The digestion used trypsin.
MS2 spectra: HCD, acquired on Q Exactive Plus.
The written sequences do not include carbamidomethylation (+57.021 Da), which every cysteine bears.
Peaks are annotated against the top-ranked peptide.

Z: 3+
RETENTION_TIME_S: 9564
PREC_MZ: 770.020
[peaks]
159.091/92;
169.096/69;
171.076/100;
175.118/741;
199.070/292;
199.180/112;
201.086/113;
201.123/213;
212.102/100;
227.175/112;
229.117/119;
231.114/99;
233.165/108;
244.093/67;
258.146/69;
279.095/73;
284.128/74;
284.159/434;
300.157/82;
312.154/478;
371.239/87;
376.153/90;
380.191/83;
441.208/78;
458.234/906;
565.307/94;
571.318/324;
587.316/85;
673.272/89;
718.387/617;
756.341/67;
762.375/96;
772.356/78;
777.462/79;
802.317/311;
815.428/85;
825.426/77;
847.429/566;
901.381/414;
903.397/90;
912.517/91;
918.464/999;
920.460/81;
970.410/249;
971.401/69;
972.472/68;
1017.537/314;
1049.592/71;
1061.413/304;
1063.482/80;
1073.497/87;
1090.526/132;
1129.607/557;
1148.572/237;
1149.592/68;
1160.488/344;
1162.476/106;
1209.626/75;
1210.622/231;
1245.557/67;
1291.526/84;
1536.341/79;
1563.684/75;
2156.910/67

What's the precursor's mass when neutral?
The m/z less the proton mass (1.00728), all multiplied by 3, is 2307.038 Da.

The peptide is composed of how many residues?
Residue count: 19.

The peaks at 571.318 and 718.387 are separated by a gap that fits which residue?
That is a gap of 147.069, so it matches phenylalanine (F) (residue mass 147.068).

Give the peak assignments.
175.12 = y1 +R, 458.23 = y4 +PAD, 571.32 = y5 +I, 718.39 = y6 +F, 847.43 = y7 +E, 918.46 = y8 +A, 1017.54 = y9 +V, 1148.57 = y10 +M, 673.27 = b5, 802.32 = b6 +E, 901.38 = b7 +V, 1061.41 = b8 +C, 1160.49 = b9 +V, 1291.53 = b10 +M, 441.21 = y4-NH3, 169.10 = internal PA, 201.09 = internal AE, 201.12 = internal EV-CO, 229.12 = internal EV, 231.11 = internal VM, 300.16 = internal VAE

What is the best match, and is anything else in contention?
VHCFEEVCVMVAEFIPADR (high)

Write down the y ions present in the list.
y1, y4, y5, y6, y7, y8, y9 and y10.

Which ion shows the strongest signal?
The annotation at m/z 918.464 is y8, which stands for the last 8 residues (AEFIPADR), charge 1+.

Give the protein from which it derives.
WD repeat-containing protein 47 (Wdr47, Q8CGF6), residues 162 to 180.